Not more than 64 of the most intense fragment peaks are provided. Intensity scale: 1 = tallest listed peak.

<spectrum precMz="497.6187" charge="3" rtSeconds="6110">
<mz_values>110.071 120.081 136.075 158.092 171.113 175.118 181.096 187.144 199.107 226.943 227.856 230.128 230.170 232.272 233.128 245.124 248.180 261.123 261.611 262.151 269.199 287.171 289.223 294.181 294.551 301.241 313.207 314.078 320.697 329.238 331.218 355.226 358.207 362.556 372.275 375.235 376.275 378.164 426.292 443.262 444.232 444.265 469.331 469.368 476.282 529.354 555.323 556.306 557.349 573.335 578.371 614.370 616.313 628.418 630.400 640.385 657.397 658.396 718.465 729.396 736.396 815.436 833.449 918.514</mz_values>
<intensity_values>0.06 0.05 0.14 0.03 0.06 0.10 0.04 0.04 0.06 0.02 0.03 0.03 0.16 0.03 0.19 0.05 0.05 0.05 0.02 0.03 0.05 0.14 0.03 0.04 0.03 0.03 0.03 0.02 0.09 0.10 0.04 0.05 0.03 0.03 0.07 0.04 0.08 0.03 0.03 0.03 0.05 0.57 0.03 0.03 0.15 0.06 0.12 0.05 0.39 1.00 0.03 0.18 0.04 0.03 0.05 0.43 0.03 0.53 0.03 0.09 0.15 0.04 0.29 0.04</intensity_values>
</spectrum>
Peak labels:
136.075	immonium Y
158.092	y1-NH3
171.113	int(TP-CO)
175.118	y1
181.096	int(TP-H2O)
199.107	int(TP)
230.170	whole tag
233.128	int(PY-CO)
245.124	y2-NH3
261.123	int(PY)
262.151	y2
287.171	y5^2+
301.241	a1
329.238	b1
358.207	y3-NH3
375.235	y3
444.265	b2
476.282	y4
529.354	a3
555.323	y5-H2O
556.306	y5-NH3
557.349	b3
573.335	y5
630.400	a4
640.385	b4-H2O
658.396	b4
736.396	y6
815.436	y7-H2O
833.449	y7
918.514	b6
Leading candidate: [+229.1629]-VDLTPYPTISR
Posterior probability: 0.99
Alternatives: none close
Mods: a TMT 6/10/11-plex tag on the N-terminus
Chemical formula: C65[13C]4H112N15[15N]O20
Bonds covered: 10 of 10
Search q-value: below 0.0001
Protein: maleylacetoacetate isomerase (GSTZ1, A0ABI7ZPM4)
Protein positions: 185-195
Species: Felis catus
Precursor neutral mass: 1489.834 Da
Order not fixed by the main ion series: none

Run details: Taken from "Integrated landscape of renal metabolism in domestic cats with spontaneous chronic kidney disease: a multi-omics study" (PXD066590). Sample: Felis catus. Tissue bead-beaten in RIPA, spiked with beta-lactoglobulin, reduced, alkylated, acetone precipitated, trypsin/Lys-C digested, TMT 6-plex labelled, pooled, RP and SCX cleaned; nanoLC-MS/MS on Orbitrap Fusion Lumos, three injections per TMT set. Sample details: material: kidney medulla. Proteins were proteolysed with trypsin. For these measurements the instrument was Orbitrap Fusion Lumos.